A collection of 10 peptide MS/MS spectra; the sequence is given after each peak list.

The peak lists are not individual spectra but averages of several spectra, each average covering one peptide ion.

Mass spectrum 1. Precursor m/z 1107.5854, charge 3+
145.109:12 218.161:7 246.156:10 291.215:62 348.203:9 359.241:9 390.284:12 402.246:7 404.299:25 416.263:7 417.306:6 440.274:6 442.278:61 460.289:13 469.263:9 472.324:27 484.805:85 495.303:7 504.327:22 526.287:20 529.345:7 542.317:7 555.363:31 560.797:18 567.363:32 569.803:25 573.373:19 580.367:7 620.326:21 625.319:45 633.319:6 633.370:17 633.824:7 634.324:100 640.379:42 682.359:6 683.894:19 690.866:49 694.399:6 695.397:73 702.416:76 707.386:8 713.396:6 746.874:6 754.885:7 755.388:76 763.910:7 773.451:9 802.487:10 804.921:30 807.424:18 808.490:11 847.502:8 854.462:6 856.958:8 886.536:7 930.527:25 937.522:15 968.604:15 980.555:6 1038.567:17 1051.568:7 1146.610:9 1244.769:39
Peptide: [iTRAQ4plex]-K[iTRAQ4plex]YDLENSELEVVSC[Carbamidomethyl]SPVDK[iTRAQ4plex]EYIK[iTRAQ4plex]
Certainty: 0.99
Monoisotopic mass: 3319.7345 Da | Backbone bonds with an ion: 19 of 22
Fragment ions: y1 291.215; y2 404.299; y3 567.363; y5 968.604; y5^2 484.805; y6^2 542.317; y8^2 640.379; y9^2 683.894; y10^2 763.910; y11^2 807.424; y12^2 856.958; b1 417.306; b2 580.367; b3 695.397; b3^2 348.203; b5 937.522; b5^2 469.263; b6 1051.568; b6^2 526.287; b7^2 569.803; b8^2 634.324; b9^2 690.866; b10^2 755.388; b11^2 804.921; b12^2 854.462; b7-H2O^2 560.797; b8-H2O^2 625.319; b9-NH3^2 682.359; b10-NH3^2 746.874; int K[iTRAQ4plex]E 402.246; int PVDK[iTRAQ4plex]E 713.396; intact tag 145.109

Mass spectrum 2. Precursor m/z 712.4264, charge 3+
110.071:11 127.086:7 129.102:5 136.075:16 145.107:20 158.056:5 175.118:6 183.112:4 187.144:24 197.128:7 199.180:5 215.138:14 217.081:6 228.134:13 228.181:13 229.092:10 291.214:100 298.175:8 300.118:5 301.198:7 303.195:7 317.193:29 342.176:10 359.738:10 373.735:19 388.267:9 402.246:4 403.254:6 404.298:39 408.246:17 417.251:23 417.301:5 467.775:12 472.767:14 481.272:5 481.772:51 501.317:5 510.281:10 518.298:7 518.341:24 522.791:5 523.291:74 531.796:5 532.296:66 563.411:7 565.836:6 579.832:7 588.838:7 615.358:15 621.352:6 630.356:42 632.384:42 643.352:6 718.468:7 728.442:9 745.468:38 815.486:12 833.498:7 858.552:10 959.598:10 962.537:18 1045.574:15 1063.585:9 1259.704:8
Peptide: [iTRAQ4plex]-K[iTRAQ4plex]SELSETLTILNNLK[iTRAQ4plex]
Certainty: 0.99
Monoisotopic mass: 2134.2575 Da | Backbone bonds with an ion: 13 of 14
Fragment ions: y1 291.214; y2 404.298; y3 518.341; y4 632.384; y5 745.468; y6 858.552; y7 959.598; b1 417.301; b3^2 317.193; b4^2 373.735; b5 833.498; b5^2 417.251; b6 962.537; b6^2 481.772; b7 1063.585; b7^2 532.296; b8^2 588.838; y3-NH3 501.317; b5-H2O 815.486; b5-H2O^2 408.246; b6-H2O^2 472.767; b7-H2O 1045.574; b7-H2O^2 523.291; b8-H2O^2 579.832; b9-H2O 1259.704; b9-H2O^2 630.356; int TL-CO 187.144; int TL-H2O 197.128; int TL 215.138; int SE 217.081; int LN 228.134; int NN 229.092; int LNN 342.176; intact tag 145.107

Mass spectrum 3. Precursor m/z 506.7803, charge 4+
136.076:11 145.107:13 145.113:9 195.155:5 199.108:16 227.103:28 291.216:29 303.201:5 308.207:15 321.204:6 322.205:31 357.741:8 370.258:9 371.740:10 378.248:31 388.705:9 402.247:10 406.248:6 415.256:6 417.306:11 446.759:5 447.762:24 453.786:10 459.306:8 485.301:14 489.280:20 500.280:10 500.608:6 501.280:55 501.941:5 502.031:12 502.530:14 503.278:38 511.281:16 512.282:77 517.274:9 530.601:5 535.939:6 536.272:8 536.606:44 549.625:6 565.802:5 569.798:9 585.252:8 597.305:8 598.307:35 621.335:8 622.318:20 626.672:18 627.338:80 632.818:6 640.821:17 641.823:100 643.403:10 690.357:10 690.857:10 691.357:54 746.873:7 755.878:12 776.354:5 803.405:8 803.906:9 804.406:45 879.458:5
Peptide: [iTRAQ4plex]-K[iTRAQ4plex]PEVSGDEK[iTRAQ4plex]DESK[iTRAQ4plex]
Certainty: 0.99
Monoisotopic mass: 2023.0921 Da | Backbone bonds with an ion: 11 of 12
Fragment ions: y1 291.216; y2 378.248; y4 622.318; y5^2 447.762; y6^2 512.282; y7^2 569.798; y8^2 598.307; y9^2 641.823; y10^2 691.357; y11^2 755.878; y12^2 804.406; y12^3 536.606; b1 417.306; b3 643.403; b3^2 322.205; b4^2 371.740; b5^2 415.256; b7^2 501.280; b8^2 565.802; b11^3 549.625; y3-H2O 489.280; y6-H2O^2 503.278; y9-H2O^2 632.818; y11-H2O^2 746.873; b5-H2O^2 406.248; precursor-NH3^4 502.530; int PE-CO 199.108; int PE 227.103; int EK[iTRAQ4plex] 402.247; int DEK[iTRAQ4plex] 517.274; int PEVSGD 585.252; intact tag 145.107

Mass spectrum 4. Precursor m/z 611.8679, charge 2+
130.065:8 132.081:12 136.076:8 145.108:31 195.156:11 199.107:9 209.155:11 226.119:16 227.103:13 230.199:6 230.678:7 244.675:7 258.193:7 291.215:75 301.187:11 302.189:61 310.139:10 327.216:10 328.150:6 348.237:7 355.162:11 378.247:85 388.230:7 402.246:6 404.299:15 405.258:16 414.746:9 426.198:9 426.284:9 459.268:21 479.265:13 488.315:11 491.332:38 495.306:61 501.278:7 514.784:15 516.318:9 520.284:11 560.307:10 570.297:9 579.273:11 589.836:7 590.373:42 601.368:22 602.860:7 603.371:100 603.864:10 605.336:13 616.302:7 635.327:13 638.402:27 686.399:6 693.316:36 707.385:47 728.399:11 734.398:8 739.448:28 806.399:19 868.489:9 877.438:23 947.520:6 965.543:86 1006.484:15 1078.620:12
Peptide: [iTRAQ4plex]-LPETFISK[iTRAQ4plex]
Certainty: 0.99
Monoisotopic mass: 1221.7213 Da | Backbone bonds with an ion: 7 of 7
Fragment ions: y1 291.215; y2 378.247; y3 491.332; y4 638.402; y5 739.448; y6 868.489; y7 965.543; b1 258.193; a1 230.199; precursor-H2O^2 602.860; int PET-H2O 310.139; int PET 328.150; intact tag 145.108

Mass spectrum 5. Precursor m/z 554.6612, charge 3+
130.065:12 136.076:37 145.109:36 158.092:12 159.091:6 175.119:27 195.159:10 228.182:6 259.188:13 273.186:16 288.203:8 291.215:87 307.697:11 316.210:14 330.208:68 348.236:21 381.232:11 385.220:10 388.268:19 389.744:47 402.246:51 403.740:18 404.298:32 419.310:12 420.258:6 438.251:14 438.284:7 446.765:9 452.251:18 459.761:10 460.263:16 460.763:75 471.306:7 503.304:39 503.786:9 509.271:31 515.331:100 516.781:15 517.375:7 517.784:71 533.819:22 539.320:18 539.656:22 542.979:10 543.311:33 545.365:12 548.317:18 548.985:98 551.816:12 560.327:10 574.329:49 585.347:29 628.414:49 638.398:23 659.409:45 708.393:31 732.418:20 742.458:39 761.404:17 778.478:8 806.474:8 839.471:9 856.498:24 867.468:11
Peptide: [iTRAQ4plex]-K[iTRAQ4plex]GANFNNLLNLR
Certainty: 0.99
Monoisotopic mass: 1660.9617 Da | Backbone bonds with an ion: 9 of 11
Fragment ions: y1 175.119; y2 288.203; y3 402.246; y4 515.331; y5 628.414; y6 742.458; y7 856.498; b3 545.365; b3^2 273.186; b4 659.409; b4^2 330.208; b5 806.474; b5^2 403.740; b6^2 460.763; b7^2 517.784; b8^2 574.329; y1-NH3 158.092; y3-NH3 385.220; y7-NH3 839.471; b6-NH3^2 452.251; b7-NH3^2 509.271; a3 517.375; a5 778.478; precursor-NH3^3 548.985; intact tag 145.109

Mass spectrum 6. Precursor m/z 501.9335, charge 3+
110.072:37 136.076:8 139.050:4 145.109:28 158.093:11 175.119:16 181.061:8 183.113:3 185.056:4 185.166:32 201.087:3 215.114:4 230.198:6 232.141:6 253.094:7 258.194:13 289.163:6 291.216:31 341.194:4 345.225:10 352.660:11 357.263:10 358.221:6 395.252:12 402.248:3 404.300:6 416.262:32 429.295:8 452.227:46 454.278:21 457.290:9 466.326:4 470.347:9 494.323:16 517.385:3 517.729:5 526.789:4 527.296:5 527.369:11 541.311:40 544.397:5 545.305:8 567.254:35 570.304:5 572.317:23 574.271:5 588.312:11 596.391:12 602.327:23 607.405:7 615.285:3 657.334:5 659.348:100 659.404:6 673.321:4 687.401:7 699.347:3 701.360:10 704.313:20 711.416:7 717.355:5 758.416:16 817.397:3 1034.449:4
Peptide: [iTRAQ4plex]-IVLGC[Carbamidomethyl]IHDYGGR
Certainty: 0.99
Monoisotopic mass: 1502.7786 Da | Backbone bonds with an ion: 11 of 11
Fragment ions: y1 175.119; y2 232.141; y3 289.163; y4 452.227; y5 567.254; y6 704.313; y6^2 352.660; y7 817.397; y9 1034.449; y9^2 517.729; y10^2 574.271; b1 258.194; b2 357.263; b3 470.347; b4 527.369; b5 687.401; b8^2 526.789; y1-NH3 158.093; y2-NH3 215.114; a1 230.198; a5 659.404; imm(H) 110.072; imm(Y) 136.076; intact tag 145.109

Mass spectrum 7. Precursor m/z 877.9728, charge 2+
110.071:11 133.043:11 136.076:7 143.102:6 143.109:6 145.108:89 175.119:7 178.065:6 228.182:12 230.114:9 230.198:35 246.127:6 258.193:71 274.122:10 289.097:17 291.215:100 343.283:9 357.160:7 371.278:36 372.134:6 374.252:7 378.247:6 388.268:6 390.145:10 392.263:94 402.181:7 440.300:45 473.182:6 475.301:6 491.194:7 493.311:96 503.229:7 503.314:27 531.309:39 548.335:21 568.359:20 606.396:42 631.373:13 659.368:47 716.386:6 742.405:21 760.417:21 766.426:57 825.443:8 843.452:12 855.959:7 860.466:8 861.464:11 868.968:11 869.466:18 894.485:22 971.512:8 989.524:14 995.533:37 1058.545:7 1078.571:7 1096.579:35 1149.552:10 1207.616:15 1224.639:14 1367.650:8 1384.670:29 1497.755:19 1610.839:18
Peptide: [iTRAQ4plex]-LLC[Carbamidomethyl]QTTQC[Carbamidomethyl]LTTK[iTRAQ4plex]
Certainty: 0.99
Monoisotopic mass: 1753.9310 Da | Backbone bonds with an ion: 11 of 11
Fragment ions: y1 291.215; y2 392.263; y3 493.311; y4 606.396; y5 766.426; y6 894.485; y7 995.533; y8 1096.579; y9 1224.639; y10 1384.670; y11 1497.755; b1 258.193; b2 371.278; b3 531.309; b4 659.368; b5 760.417; b6 861.464; b7 989.524; b8 1149.552; y2-H2O 374.252; y3-H2O 475.301; y8-H2O 1078.571; y9-NH3 1207.616; y10-NH3 1367.650; b5-H2O 742.405; b6-H2O 843.452; b7-H2O 971.512; a1 230.198; a2 343.283; a3 503.314; a4 631.373; precursor-H2O^2 868.968; precursor-NH3^2 869.466; int QT 230.114; int LC[Carbamidomethyl]-CO 246.127; int LC[Carbamidomethyl] 274.122; int C[Carbamidomethyl]Q 289.097; int C[Carbamidomethyl]QT-H2O 372.134; int C[Carbamidomethyl]QT 390.145; int LC[Carbamidomethyl]Q 402.181; int C[Carbamidomethyl]QTT 491.194; int LC[Carbamidomethyl]QT 503.229; imm(C(cam)) 133.043; intact tag 145.108

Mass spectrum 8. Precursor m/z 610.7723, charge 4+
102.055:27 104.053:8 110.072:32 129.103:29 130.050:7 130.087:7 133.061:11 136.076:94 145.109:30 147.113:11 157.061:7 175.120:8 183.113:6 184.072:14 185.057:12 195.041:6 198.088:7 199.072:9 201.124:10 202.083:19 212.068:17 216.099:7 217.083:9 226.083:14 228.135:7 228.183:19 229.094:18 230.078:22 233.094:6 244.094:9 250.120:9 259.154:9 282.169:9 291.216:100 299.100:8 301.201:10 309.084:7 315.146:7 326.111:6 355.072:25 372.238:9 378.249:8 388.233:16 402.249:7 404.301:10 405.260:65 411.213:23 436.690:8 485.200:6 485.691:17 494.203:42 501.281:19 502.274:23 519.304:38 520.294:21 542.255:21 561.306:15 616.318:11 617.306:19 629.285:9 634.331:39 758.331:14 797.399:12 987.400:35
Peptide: [iTRAQ4plex]-HEMSENDINSNNNYDNNK[iTRAQ4plex]
Certainty: 0.99
Monoisotopic mass: 2439.0601 Da | Backbone bonds with an ion: 12 of 17
Fragment ions: y1 291.216; y2 405.260; y3 519.304; y4 634.331; y5 797.399; b1 282.169; b2 411.213; b3 542.255; b4 629.285; b4^2 315.146; b5 758.331; b6^2 436.690; b7 987.400; b7^2 494.203; y2-NH3 388.233; y3-NH3 502.274; y4-H2O 616.318; y4-NH3 617.306; b7-H2O^2 485.200; b7-NH3^2 485.691; int NS-H2O 184.072; int SE-H2O 199.072; int NS 202.083; int EN-CO 216.099; int SE 217.083; int EN-H2O 226.083; int IN 228.135; int NN 229.094; int ND 230.078; int EN 244.094; imm(E) 102.055; imm(M) 104.053; imm(H) 110.072; imm(Y) 136.076; intact tag 145.109

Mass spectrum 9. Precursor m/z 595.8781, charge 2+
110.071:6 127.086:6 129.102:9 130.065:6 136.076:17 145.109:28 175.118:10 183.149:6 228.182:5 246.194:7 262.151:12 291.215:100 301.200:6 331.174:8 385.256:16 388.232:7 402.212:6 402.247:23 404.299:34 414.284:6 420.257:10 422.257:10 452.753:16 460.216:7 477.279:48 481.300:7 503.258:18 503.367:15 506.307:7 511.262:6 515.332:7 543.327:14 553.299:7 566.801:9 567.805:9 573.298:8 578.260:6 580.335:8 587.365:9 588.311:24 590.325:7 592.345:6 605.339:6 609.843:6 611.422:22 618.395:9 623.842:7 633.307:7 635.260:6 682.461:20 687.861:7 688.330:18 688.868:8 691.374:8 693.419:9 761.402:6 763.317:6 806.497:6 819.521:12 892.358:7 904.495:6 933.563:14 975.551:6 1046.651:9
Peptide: [iTRAQ4plex]-INHALLPIR
Certainty: 0.99
Monoisotopic mass: 1189.7417 Da | Backbone bonds with an ion: 7 of 8
Fragment ions: y1 175.118; y3 385.256; y5 611.422; y6 682.461; y7 819.521; y8 933.563; b4 580.335; b5 693.419; b6 806.497; a3 481.300; precursor-NH3^2 587.365; imm(H) 110.071; intact tag 145.109

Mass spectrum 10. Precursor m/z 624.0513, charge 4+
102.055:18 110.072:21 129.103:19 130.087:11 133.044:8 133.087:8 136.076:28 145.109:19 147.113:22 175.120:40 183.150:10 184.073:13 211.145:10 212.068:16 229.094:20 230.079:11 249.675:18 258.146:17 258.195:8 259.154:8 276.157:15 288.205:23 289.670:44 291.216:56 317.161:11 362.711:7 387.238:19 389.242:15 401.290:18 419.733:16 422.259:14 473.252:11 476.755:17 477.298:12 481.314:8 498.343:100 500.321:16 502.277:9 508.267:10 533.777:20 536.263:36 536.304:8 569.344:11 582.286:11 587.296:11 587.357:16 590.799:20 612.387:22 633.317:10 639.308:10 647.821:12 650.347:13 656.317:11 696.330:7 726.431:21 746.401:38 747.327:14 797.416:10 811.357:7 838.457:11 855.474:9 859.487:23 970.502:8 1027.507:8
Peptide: [iTRAQ4plex]-LEISHNNNNNNDDENNPLLR
Certainty: 0.99
Monoisotopic mass: 2492.1762 Da | Backbone bonds with an ion: 18 of 19
Fragment ions: y1 175.120; y2 288.205; y3 401.290; y4 498.343; y4^2 249.675; y5 612.387; y6 726.431; y7 855.474; y8 970.502; b1 258.195; b2 387.238; b3 500.321; b4 587.357; b5^2 362.711; b6 838.457; b6^2 419.733; b7^2 476.755; b8^2 533.777; b9^2 590.799; b10^2 647.821; y4-NH3 481.314; b4-H2O 569.344; b9-NH3^2 582.286; b10-NH3^2 639.308; b11-NH3^2 696.330; b13-NH3^2 811.357; int PL-CO 183.150; int PL 211.145; int NN 229.094; int ND 230.079; imm(E) 102.055; imm(H) 110.072; intact tag 145.109

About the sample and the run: Biological source: Plasmodium falciparum. Ions fragmented via HCD.